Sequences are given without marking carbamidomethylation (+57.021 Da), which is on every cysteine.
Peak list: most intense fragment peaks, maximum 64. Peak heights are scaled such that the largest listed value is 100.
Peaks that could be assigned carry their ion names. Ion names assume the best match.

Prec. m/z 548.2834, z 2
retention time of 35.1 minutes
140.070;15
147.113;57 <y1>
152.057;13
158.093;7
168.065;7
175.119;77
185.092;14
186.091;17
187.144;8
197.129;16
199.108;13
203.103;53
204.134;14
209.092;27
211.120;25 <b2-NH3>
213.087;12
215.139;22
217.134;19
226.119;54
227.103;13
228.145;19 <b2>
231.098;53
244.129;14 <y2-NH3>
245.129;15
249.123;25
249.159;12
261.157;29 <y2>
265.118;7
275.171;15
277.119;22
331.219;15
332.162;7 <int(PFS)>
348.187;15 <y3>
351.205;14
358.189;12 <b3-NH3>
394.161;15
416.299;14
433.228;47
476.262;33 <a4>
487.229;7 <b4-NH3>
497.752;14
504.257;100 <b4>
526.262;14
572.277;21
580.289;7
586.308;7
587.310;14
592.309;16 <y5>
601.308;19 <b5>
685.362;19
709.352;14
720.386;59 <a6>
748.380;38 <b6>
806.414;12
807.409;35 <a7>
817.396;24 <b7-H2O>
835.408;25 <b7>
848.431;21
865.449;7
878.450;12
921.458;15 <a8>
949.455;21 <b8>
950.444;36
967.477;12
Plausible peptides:
1) ARFEPFSNK | 0.99
Modifications: none
Chemical formula: C50H74N14O14
Calculated mass: 1094.5509 Da
Error: +1.2 ppm
Explained intensity: 40%
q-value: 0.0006
Protein: Calreticulin (A0A9L0RBQ7)
Position in protein: 79-87
Neutral mass: 1094.552 Da
Cleavage: one end was not made by the enzyme
Order taken from the database: A1-R2, F3-E4

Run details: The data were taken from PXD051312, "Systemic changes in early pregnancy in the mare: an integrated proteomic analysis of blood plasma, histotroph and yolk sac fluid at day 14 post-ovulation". The material is from Equus caballus. Plasma lysed in Na2CO3 with inhibitors, sonicated, urea/thiourea denatured, reduced (DTT), alkylated (iodoacetamide), Lys-C/trypsin digested, lipids precipitated with formic acid, desalted; processed in batches of 12; LC-MS/MS on Orbitrap (Exactive Plus / Exploris 480). Digest: trypsin. Method used for fragmentation: HCD.